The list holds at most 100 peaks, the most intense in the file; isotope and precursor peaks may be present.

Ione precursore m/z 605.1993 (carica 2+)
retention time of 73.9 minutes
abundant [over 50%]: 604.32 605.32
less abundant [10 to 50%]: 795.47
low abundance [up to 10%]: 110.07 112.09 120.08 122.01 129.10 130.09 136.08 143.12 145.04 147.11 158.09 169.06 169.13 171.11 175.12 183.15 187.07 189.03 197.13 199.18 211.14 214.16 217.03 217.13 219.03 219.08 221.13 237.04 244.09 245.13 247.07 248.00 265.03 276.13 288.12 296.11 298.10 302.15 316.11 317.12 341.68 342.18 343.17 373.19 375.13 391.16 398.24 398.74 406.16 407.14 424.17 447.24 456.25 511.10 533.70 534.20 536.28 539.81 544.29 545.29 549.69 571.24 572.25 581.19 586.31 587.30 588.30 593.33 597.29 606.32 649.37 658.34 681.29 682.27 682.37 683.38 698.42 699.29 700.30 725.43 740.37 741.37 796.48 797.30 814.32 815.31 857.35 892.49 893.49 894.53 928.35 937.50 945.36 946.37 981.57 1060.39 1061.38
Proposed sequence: C[+45.9877]DMDQFQC[+45.9877]K (confidence 99%)
Theoretical neutral mass: 1208.3793 Da
Error: +3.9 ppm
Explained intensity: 21%
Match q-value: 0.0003
Protein: Prolow-density lipoprotein receptor-related protein 1 (Lrp1, G3V928)
Protein positions: 3614-3622
Organism: Rattus norvegicus
Peak labels: 120.08 imm. F, 122.01 a(1), 129.10 y(1)-18, 130.09 y(1)-17, 147.11 y(1), 237.04 a(2), 265.03 b(2), 296.11 y(2), 375.13 int MDQ, 391.16 int DQF, 406.16 y(3)-18, 407.14 y(3)-17, 424.17 y(3), 511.10 b(4), 571.24 y(4), 682.27 y(5)-17, 699.29 y(5), 700.30 y(5) isotope, 797.30 y(6)-17, 814.32 y(6), 945.36 y(7), 946.37 y(7) isotope, 1060.39 y(8), 1061.38 y(8) isotope

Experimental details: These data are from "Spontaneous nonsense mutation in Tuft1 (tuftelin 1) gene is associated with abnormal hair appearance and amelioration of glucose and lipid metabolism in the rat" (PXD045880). Organism of origin: Rattus norvegicus. Recorded for this sample: strain: BXH6 recombinant inbred; material: liver; genotype: wild type. The protease used was trypsin. Fragmentation by HCD; spectra measured on Orbitrap Exploris 480.